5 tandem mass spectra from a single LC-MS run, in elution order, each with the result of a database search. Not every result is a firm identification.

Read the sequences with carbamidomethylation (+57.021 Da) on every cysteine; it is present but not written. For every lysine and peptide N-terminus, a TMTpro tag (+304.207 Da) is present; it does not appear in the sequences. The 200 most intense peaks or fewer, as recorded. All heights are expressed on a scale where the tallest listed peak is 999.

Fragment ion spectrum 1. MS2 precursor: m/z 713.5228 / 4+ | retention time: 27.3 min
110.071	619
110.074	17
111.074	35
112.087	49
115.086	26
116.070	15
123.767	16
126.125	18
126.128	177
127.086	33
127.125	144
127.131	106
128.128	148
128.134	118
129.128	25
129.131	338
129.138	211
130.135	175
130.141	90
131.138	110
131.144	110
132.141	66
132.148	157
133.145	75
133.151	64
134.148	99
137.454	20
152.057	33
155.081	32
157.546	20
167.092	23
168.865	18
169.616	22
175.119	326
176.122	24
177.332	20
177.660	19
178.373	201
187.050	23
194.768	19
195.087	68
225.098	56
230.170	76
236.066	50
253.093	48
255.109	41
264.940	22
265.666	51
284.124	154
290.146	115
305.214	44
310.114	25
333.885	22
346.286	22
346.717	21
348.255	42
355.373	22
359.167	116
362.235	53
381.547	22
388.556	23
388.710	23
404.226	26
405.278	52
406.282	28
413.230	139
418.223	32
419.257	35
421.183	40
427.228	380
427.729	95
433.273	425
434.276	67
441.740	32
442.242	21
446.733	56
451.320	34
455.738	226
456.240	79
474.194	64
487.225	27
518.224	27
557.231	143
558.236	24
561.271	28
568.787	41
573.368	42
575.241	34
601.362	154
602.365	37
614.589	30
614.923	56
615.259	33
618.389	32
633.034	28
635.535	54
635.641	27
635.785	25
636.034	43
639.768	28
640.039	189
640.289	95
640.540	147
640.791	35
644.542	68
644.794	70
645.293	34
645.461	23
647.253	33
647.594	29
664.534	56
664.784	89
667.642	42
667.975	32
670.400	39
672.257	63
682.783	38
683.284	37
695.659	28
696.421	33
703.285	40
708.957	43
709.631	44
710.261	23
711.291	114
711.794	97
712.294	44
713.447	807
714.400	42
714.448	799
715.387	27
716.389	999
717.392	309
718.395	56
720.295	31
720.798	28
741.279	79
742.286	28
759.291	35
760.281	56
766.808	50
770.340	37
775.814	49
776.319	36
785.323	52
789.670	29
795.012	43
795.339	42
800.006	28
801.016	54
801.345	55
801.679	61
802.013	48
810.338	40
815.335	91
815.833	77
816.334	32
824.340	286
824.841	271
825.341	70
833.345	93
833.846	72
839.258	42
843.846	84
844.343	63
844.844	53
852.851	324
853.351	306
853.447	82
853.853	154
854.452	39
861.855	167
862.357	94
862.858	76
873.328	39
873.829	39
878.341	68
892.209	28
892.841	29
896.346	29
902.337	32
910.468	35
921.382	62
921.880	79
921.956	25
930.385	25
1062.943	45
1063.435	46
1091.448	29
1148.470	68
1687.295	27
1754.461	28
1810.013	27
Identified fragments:
- y1 +R, 175.119
- y2 +D, 290.146
- b1 +G, 362.235
- b2 +A, 433.273
- b4 +PA, 601.362
- b5 +D, 716.389
- b6 +H, 853.447
- b6++, 427.228
- b7 +G, 910.468
- b7++, 455.738
- b9++ +PE, 568.787
- y3-H3PO4, 359.167
- y4-H3PO4, 474.194
- y5-H3PO4, 575.241
- b6-H2O++, 418.223
- b7-H2O++, 446.733
- a2, 405.278
- a4, 573.368
- internal GP-CO, 127.086
- internal GP, 155.081
- internal HG-CO, 167.092
- internal HG, 195.087
- internal DH-CO, 225.098
- internal DH, 253.093
- internal PAD, 284.124
- internal DHG, 310.114
- internal PADH, 421.183
- immonium H, 110.071
- immonium R-NH3, 112.087
- tag ion, 305.214
- tag reporter, 126.125
- tag reporter, 126.128
- tag reporter, 127.125
- tag reporter, 127.131
- tag reporter, 128.128
- tag reporter, 128.134
- tag reporter, 129.128
- tag reporter, 129.131
- tag reporter, 129.138
- tag reporter, 130.135
- tag reporter, 130.141
- tag reporter, 131.138
- tag reporter, 131.144
- tag reporter, 132.141
- tag reporter, 132.148
- tag reporter, 133.145
- tag reporter, 133.151
- tag reporter, 134.148
- immonium H isotope, 111.074
- y1 isotope, 176.122
- a2 isotope, 406.282
- b6++ isotope, 427.729
- b2 isotope, 434.276
- b7++ isotope, 456.240
- b4 isotope, 602.365
- b5 isotope, 717.392
- b5 2nd isotope, 718.395
- b6 isotope, 854.452
Candidate peptides:
* GAPADHGPEGS[+79.9663]GGERHS[+79.9663]DTDS[+79.9663]DR [0.80]
* GAPADHGPEGSGGERHS[+79.9663]DT[+79.9663]DS[+79.9663]DR [0.05]
The site of the modification is ambiguous.
From protein: Translocation protein SEC62 (Sec62, Q8BU14); Organism: Mus musculus

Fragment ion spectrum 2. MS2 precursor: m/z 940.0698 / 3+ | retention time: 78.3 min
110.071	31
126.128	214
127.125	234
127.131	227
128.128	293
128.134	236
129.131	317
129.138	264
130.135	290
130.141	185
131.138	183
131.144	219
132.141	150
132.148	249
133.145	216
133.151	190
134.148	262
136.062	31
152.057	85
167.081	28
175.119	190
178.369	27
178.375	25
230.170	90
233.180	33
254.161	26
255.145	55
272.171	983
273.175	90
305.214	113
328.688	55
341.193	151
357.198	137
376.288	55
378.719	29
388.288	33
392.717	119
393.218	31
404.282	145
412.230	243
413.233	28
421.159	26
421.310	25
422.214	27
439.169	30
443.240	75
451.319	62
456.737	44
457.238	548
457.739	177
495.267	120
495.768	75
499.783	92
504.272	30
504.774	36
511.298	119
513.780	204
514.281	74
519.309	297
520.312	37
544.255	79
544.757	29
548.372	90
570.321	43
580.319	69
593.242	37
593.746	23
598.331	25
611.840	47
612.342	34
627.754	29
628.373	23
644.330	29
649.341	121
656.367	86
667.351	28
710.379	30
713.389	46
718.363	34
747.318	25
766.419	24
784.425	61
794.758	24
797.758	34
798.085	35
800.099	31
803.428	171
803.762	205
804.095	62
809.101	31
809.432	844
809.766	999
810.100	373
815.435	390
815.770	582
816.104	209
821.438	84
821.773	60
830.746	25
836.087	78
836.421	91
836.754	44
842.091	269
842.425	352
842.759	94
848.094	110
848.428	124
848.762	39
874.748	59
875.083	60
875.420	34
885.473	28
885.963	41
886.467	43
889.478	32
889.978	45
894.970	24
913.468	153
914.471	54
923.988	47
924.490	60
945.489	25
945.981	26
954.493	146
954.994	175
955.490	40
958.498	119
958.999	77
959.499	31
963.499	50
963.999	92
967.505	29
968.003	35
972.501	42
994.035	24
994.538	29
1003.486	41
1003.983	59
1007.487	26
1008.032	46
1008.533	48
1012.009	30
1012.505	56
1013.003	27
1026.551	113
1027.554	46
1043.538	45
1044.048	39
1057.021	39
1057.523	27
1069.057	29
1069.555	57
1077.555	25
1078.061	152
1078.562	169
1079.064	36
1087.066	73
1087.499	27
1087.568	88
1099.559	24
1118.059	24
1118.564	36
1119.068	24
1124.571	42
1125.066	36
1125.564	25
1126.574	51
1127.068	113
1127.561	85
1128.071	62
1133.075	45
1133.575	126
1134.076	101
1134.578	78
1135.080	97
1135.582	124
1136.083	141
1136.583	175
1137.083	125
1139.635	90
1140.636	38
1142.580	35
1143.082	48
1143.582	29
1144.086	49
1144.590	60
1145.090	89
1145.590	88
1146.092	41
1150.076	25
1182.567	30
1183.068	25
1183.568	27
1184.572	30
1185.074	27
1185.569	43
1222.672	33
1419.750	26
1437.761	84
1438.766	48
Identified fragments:
- y1 +R, 175.119
- y2 +P, 272.171
- y3 +S[+79.9663], 439.169
- b1 +V, 404.282
- b2 +D, 519.309
- b3 +H, 656.367
- b3++, 328.688
- b4 +G, 713.389
- b4++, 357.198
- b5 +A, 784.425
- b5++, 392.717
- b6 +E, 913.468
- b6++, 457.238
- b7 +I, 1026.551
- b7++, 513.780
- b8 +I, 1139.635
- b8++, 570.321
- y2-H2O, 254.161
- y2-NH3, 255.145
- y3-H3PO4, 341.193
- y3-H2O, 421.159
- y4-H3PO4, 412.230
- y5-H3PO4, 511.298
- y10-H3PO4++, 593.242
- b5-H2O, 766.419
- b7-H2O++, 504.774
- b9-H2O, 1222.672
- b9-H2O++, 611.840
- b11-H3PO4, 1437.761
- b14-H3PO4++, 889.478
- a1, 376.288
- a3, 628.373
- a6, 885.473
- immonium H, 110.071
- tag ion, 305.214
- tag reporter, 126.128
- tag reporter, 127.125
- tag reporter, 127.131
- tag reporter, 128.128
- tag reporter, 128.134
- tag reporter, 129.131
- tag reporter, 129.138
- tag reporter, 130.135
- tag reporter, 130.141
- tag reporter, 131.138
- tag reporter, 131.144
- tag reporter, 132.141
- tag reporter, 132.148
- tag reporter, 133.145
- tag reporter, 133.151
- tag reporter, 134.148
- y2 isotope, 273.175
- b5++ isotope, 393.218
- y4-H3PO4 isotope, 413.233
- b6++ isotope, 457.739
- b7++ isotope, 514.281
- b2 isotope, 520.312
- y10-H3PO4++ isotope, 593.746
- b9-H2O++ isotope, 612.342
- b14-H3PO4++ isotope, 889.978
- b6 isotope, 914.471
- b7 isotope, 1027.554
- b8 isotope, 1140.636
- b11-H3PO4 isotope, 1438.766
Candidate peptides:
* VDHGAEIITQS[+79.9663]PSRS[+79.9663]S[+79.9663]VAS[+79.9663]PR [0.30]
* VDHGAEIIT[+79.9663]QSPSRS[+79.9663]S[+79.9663]VAS[+79.9663]PR [0.25]
* VDHGAEIITQS[+79.9663]PS[+79.9663]RSS[+79.9663]VAS[+79.9663]PR [0.10]
* VDHGAEIITQS[+79.9663]PS[+79.9663]RS[+79.9663]SVAS[+79.9663]PR [0.10]
The site of the modification is ambiguous.

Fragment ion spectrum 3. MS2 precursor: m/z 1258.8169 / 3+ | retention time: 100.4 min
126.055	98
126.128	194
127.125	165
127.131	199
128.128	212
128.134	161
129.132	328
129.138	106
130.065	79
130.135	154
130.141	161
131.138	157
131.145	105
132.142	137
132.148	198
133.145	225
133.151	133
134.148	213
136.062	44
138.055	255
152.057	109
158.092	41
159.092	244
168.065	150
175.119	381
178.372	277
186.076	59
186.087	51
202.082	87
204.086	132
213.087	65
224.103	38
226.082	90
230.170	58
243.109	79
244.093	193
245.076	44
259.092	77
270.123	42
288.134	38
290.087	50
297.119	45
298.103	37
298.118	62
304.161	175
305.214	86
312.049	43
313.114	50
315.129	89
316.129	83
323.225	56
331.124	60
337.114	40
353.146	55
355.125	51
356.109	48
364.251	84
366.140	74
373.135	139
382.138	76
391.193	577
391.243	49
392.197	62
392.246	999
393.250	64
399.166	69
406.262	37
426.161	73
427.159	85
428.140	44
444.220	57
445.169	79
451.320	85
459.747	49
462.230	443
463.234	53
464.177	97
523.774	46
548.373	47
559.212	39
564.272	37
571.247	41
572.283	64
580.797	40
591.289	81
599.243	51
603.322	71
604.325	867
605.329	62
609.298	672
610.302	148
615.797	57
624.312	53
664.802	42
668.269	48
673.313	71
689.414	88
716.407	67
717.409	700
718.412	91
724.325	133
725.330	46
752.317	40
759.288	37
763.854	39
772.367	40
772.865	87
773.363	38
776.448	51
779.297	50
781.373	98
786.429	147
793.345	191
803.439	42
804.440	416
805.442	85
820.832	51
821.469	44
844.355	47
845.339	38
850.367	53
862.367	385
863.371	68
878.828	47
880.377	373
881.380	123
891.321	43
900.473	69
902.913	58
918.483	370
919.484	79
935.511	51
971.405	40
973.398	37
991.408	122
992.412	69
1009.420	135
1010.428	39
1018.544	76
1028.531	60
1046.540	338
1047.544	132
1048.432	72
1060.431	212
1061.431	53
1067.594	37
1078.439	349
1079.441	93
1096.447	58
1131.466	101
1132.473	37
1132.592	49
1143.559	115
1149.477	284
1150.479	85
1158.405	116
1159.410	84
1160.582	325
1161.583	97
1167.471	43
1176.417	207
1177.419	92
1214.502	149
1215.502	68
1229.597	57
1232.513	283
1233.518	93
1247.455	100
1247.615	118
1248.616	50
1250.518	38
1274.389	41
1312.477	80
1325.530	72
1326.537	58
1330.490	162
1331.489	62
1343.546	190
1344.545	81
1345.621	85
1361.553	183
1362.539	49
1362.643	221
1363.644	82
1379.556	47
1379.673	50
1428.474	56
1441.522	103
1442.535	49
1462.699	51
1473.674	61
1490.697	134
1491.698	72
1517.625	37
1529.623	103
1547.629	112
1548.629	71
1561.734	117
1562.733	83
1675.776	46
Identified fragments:
- y1 +R, 175.119
- y2 +E, 304.161
- y3 +S, 391.193
- y4 +A, 462.230
- y5 +F, 609.298
- y6 +D, 724.325
- y7 +S[+79.9663], 891.321
- y10 +S[+79.9663]ES, 1274.389
- b1 +S, 392.246
- b3 +PD, 604.325
- b4 +L, 717.409
- b5 +S, 804.440
- b6 +N, 918.483
- b7 +Q, 1046.540
- b8 +N, 1160.582
- b9 +S, 1247.615
- b10 +D, 1362.643
- b11 +Q, 1490.697
- b12 +A, 1561.734
- b13 +N, 1675.776
- y1-NH3, 158.092
- y4-H2O, 444.220
- y5-H2O, 591.289
- y7-H3PO4, 793.345
- y8-H3PO4, 880.377
- y9-H3PO4, 1009.420
- y10-H3PO4, 1176.417
- y11-H3PO4, 1247.455
- y12-H3PO4, 1428.474
- b5-H2O, 786.429
- b6-H2O, 900.473
- b7-H2O, 1028.531
- b8-NH3, 1143.559
- b9-H2O, 1229.597
- b10-NH3, 1345.621
- b11-NH3, 1473.674
- a1, 364.251
- a4, 689.414
- a5, 776.448
- a7, 1018.544
- a8, 1132.592
- a11, 1462.699
- internal AN, 186.087
- internal SN, 202.082
- internal PD, 213.087
- internal NQ, 243.109
- internal DQ, 244.093
- internal EE, 259.092
- internal EW-CO, 288.134
- internal EW-H2O, 298.118
- internal SDQ-H2O, 313.114
- internal DQA, 315.129
- internal EW, 316.129
- internal SDQ, 331.124
- internal NEE-H2O, 355.125
- internal NEE, 373.135
- internal EEW-H2O, 427.159
- internal EEW, 445.169
- internal NEEW, 559.212
- immonium W, 159.092
- tag ion, 305.214
- tag reporter, 126.128
- tag reporter, 127.125
- tag reporter, 127.131
- tag reporter, 128.128
- tag reporter, 128.134
- tag reporter, 129.132
- tag reporter, 129.138
- tag reporter, 130.135
- tag reporter, 130.141
- tag reporter, 131.138
- tag reporter, 131.145
- tag reporter, 132.142
- tag reporter, 132.148
- tag reporter, 133.145
- tag reporter, 133.151
- tag reporter, 134.148
- y3 isotope, 392.197
- b1 isotope, 393.250
- y4 isotope, 463.234
- b3 isotope, 605.329
- y5 isotope, 610.302
- b4 isotope, 718.412
- y6 isotope, 725.330
- b5 isotope, 805.442
- y8-H3PO4 isotope, 881.380
- b6 isotope, 919.484
- y9-H3PO4 isotope, 1010.428
- b7 isotope, 1047.544
- b8 isotope, 1161.583
- y10-H3PO4 isotope, 1177.419
- b9 isotope, 1248.616
- b10 isotope, 1363.644
- b11 isotope, 1491.698
- b12 isotope, 1562.733
Candidate peptides:
* SPDLSNQNSDQANEEWET[+79.9663]AS[+79.9663]ESS[+79.9663]DFASER [0.95]
From protein: Protein PRRC2A (Prrc2a, Q7TSC1); Organism: Mus musculus

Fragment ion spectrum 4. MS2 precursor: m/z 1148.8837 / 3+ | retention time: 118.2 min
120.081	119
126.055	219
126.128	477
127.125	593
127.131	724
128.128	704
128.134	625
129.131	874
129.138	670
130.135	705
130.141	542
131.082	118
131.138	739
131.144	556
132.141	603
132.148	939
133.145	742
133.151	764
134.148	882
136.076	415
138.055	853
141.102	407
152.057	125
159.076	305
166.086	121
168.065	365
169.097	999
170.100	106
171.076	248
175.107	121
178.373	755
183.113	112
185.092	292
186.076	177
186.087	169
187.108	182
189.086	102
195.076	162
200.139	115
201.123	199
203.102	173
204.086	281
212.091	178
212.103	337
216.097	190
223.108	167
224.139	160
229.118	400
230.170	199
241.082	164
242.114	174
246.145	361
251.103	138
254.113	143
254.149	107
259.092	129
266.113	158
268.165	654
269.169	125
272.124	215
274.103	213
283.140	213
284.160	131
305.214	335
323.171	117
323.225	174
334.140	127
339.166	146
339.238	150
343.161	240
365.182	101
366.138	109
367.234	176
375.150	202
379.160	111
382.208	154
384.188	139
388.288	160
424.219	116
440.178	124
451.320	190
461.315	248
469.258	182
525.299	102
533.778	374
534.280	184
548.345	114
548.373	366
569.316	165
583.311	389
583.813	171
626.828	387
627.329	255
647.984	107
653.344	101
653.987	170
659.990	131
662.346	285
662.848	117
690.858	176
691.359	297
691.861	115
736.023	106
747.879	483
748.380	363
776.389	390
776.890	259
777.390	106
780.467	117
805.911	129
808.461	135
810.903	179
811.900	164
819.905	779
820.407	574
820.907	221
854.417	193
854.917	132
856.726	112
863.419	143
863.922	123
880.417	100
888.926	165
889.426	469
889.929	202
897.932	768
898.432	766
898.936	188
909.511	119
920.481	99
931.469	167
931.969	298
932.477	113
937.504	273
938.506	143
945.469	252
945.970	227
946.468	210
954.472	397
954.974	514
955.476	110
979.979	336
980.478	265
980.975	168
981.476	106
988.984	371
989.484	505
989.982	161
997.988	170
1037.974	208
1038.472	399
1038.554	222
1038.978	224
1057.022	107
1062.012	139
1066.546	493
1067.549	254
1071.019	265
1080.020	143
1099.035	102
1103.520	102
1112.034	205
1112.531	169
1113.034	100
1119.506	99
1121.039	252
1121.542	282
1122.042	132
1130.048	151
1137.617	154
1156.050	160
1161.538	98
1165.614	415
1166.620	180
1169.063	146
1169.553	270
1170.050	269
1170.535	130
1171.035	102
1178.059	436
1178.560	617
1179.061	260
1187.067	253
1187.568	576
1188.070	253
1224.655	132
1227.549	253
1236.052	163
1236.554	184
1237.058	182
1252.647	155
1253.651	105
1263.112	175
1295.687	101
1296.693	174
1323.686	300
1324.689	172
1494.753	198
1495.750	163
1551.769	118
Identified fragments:
- y2 +NL, 246.145
- b1 +R, 461.315
- b2 +S, 548.345
- b4 +PY, 808.461
- b5 +E, 937.504
- b5++, 469.258
- b6 +E, 1066.546
- b6++, 533.778
- b7 +V, 1165.614
- b7++, 583.311
- b8 +S, 1252.647
- b8++, 626.828
- b9 +A, 1323.686
- b9++, 662.346
- b10++ +G, 690.858
- b11 +N, 1494.753
- b11++, 747.879
- b12 +G, 1551.769
- b12++, 776.389
- b13++ +S, 819.905
- b14++ +S, 863.419
- b20++, 1236.052
- y2-NH3, 229.118
- b5-NH3, 920.481
- b9-H2O++, 653.344
- b13-H2O++, 810.903
- b14-H2O++, 854.417
- b15-H3PO4++, 897.932
- b16-H3PO4++, 954.472
- b17-H3PO4++, 997.988
- b17-H2O++, 1037.974
- b17-NH3++, 1038.472
- b18-H2O++, 1119.506
- b19-H3PO4++, 1130.048
- b20-H3PO4++, 1187.067
- b20-NH3++, 1227.549
- a4, 780.467
- a5, 909.511
- a6, 1038.554
- a7, 1137.617
- a8, 1224.655
- a9, 1295.687
- internal SAG, 216.097
- internal PAV, 268.165
- internal NPA, 283.140
- internal PAVV, 367.234
- internal YTN, 379.160
- internal NPAV, 382.208
- internal TNPA, 384.188
- immonium Y, 136.076
- tag ion, 305.214
- tag reporter, 126.128
- tag reporter, 127.125
- tag reporter, 127.131
- tag reporter, 128.128
- tag reporter, 128.134
- tag reporter, 129.131
- tag reporter, 129.138
- tag reporter, 130.135
- tag reporter, 130.141
- tag reporter, 131.138
- tag reporter, 131.144
- tag reporter, 132.141
- tag reporter, 132.148
- tag reporter, 133.145
- tag reporter, 133.151
- tag reporter, 134.148
- internal PAV isotope, 269.169
- b6++ isotope, 534.280
- b7++ isotope, 583.813
- b8++ isotope, 627.329
- b9++ isotope, 662.848
- b10++ isotope, 691.359
- b10++ 2nd isotope, 691.861
- b11++ isotope, 748.380
- b12++ isotope, 776.890
- b12++ 2nd isotope, 777.390
- b13++ isotope, 820.407
- b13++ 2nd isotope, 820.907
- b14-H2O++ isotope, 854.917
- b14++ isotope, 863.922
- b15-H3PO4++ isotope, 898.432
- b15-H3PO4++ 2nd isotope, 898.936
- b5 isotope, 938.506
- b16-H3PO4++ isotope, 954.974
- b16-H3PO4++ 2nd isotope, 955.476
- b17-NH3++ isotope, 1038.978
- b6 isotope, 1067.549
- b7 isotope, 1166.620
- b20-H3PO4++ isotope, 1187.568
- b20-H3PO4++ 2nd isotope, 1188.070
- b20++ isotope, 1236.554
- b20++ 2nd isotope, 1237.058
- b8 isotope, 1253.651
- a9 isotope, 1296.693
- b9 isotope, 1324.689
- b11 isotope, 1495.750
Candidate peptides:
* RSPYEEVSAGNGSSS[+79.9663]LSYTNPAVVTTSANL isolated at M+2 [0.55]
* RSPYEEVSAGNGSS[+79.9663]SLSYTNPAVVTTSANL isolated at M+2 [0.30]
* RSPYEEVSAGNGS[+79.9663]SSLSYTNPAVVTTSANL isolated at M+2 [0.10]
The site of the modification is ambiguous.
From protein: Mucin-1 (Muc1, Q02496); Organism: Mus musculus

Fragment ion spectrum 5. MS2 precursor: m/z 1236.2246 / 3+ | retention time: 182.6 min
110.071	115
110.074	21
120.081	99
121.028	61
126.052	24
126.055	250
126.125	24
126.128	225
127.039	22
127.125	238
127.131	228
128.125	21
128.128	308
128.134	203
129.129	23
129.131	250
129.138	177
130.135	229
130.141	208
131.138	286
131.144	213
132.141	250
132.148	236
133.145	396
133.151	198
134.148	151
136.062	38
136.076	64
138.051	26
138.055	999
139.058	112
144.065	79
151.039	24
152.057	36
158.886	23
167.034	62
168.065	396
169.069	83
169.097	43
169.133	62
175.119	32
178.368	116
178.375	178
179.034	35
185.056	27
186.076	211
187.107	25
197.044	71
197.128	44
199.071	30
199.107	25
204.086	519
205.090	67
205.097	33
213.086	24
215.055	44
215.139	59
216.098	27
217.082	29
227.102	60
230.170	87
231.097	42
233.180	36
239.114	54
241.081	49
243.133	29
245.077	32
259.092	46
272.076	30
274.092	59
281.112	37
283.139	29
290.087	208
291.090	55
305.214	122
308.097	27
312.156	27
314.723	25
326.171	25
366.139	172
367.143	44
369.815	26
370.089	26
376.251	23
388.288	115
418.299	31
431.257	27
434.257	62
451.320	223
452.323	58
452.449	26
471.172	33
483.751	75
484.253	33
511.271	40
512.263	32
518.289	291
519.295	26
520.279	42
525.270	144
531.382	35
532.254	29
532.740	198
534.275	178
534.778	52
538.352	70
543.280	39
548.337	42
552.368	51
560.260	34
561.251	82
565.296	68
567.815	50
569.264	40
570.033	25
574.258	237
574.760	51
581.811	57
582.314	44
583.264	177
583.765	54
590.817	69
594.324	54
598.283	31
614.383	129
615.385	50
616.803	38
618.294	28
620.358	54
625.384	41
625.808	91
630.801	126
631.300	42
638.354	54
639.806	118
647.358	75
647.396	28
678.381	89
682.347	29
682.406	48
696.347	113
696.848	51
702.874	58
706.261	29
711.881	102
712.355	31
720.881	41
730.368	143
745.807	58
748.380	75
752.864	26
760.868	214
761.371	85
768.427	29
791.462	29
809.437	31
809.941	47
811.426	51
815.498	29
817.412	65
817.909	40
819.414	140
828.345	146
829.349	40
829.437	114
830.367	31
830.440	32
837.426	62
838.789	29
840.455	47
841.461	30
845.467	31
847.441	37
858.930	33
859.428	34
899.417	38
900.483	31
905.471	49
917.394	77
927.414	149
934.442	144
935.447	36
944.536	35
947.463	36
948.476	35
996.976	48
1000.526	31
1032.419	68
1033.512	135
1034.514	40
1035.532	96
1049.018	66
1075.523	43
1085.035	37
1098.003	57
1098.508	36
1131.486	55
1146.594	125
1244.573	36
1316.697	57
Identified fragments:
- b5, 828.345
- b6 +V, 927.414
- b7++ +H, 532.740
- b8++ +T, 583.264
- b9++ +L, 639.806
- b10++ +L, 696.347
- b11++ +E, 760.868
- b12++ +I, 817.412
- b15++ +TEE, 996.976
- b17++ +SD, 1098.003
- y5-H3PO4, 917.394
- y6-H3PO4, 1032.419
- y7-H3PO4, 1131.486
- y8-H3PO4, 1244.573
- b2-H2O, 431.257
- b3-H3PO4, 518.289
- b5-H3PO4, 730.368
- b6-H3PO4, 829.437
- b7-H3PO4++, 483.751
- b8-H3PO4++, 534.275
- b8-H2O++, 574.258
- b9-H3PO4++, 590.817
- b9-H2O++, 630.801
- b10-H3PO4++, 647.358
- b11-H3PO4++, 711.881
- b12-H3PO4++, 768.427
- b13-H2O++, 858.930
- b17-H3PO4++, 1049.018
- a6, 899.417
- internal PDV, 312.156
- immonium H, 110.071
- tag ion, 305.214
- tag reporter, 126.125
- tag reporter, 126.128
- tag reporter, 127.125
- tag reporter, 127.131
- tag reporter, 128.125
- tag reporter, 128.128
- tag reporter, 128.134
- tag reporter, 129.129
- tag reporter, 129.131
- tag reporter, 129.138
- tag reporter, 130.135
- tag reporter, 130.141
- tag reporter, 131.138
- tag reporter, 131.144
- tag reporter, 132.141
- tag reporter, 132.148
- tag reporter, 133.145
- tag reporter, 133.151
- tag reporter, 134.148
- b7-H3PO4++ isotope, 484.253
- b3-H3PO4 isotope, 519.295
- b8-H3PO4++ isotope, 534.778
- b8-H2O++ isotope, 574.760
- b8++ isotope, 583.765
- b9-H2O++ isotope, 631.300
- b10++ isotope, 696.848
- b11++ isotope, 761.371
- b12++ isotope, 817.909
- b5 isotope, 829.349
- b6-H3PO4 isotope, 830.440
- b13-H2O++ isotope, 859.428
- b17++ isotope, 1098.508
Candidate peptides:
* GSS[+79.9663]PDVHTLLEITEESDAVLVDKS[+79.9663]DS[+79.9663]D [0.80]
* GS[+79.9663]SPDVHTLLEITEESDAVLVDKS[+79.9663]DS[+79.9663]D [0.15]
The site of the modification is ambiguous.
From protein: Caveolae-associated protein 1 (Cavin1, O54724); Organism: Mus musculus

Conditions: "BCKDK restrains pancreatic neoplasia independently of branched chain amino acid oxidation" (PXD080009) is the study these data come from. Derived from Mus musculus. Conditions of this sample: material: pancreas tissue; extract: phosphopeptide enrichment (Fe-NTA). The protease here was trypsin. The peptide ions were fragmented by HCD; the mass spectrometer was Orbitrap Fusion Lumos.